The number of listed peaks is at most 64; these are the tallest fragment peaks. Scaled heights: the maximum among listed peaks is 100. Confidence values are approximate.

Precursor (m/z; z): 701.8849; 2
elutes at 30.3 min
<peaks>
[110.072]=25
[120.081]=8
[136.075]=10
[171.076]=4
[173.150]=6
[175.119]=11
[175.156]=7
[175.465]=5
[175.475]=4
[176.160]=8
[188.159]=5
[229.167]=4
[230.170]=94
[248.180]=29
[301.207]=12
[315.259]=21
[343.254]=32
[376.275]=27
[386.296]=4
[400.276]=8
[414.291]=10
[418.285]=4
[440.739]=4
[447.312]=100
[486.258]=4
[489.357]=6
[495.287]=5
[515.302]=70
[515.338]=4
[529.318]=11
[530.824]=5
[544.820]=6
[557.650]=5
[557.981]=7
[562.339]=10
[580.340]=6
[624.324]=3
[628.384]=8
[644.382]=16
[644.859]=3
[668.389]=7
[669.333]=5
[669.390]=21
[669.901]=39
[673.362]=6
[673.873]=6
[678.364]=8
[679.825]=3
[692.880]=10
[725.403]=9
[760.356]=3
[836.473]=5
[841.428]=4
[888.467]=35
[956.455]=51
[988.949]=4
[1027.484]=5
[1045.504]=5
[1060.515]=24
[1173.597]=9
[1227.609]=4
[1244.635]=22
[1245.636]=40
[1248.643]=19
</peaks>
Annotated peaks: y1 +K(+229.16) 376.275, y2 +A 447.312, y3 +D 562.339, y4 +Y 725.403, y5 +Y 888.467, y7 +GD 1060.515, b1 +(+229.16)-I 343.254, b2 +G 400.276, b3 +D 515.302, b4 +Y 678.364, b5 +Y 841.428, b6 +D 956.455, b7 +A 1027.484, a1 315.259, precursor-H2O++ 692.880, immonium Y 136.075, tag ion 230.170
What it could be:
- (+229.16)-IGDYYDAK(+229.16) (99%)
Mods: a TMT 6/10/11-plex tag on the N-terminus and a TMT 6/10/11-plex tag on K8
Elemental formula: C59[13C]8H101N11[15N]2O19
Calculated monoisotopic mass: 1401.7546 Da
Matched intensity: 54%
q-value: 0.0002
Protein's organism: Oceanidesulfovibrio marinus
Measured neutral mass: 1401.755 Da
Stretches of unproven order: none

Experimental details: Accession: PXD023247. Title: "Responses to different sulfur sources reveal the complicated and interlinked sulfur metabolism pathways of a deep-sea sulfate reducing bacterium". The sample is from Oceanidesulfovibrio marinus. Experimental condition: run type: fraction series; strain: CS1; material: cells. The proteins were cleaved with trypsin. Fragmentation by HCD; spectra measured on Q Exactive Plus.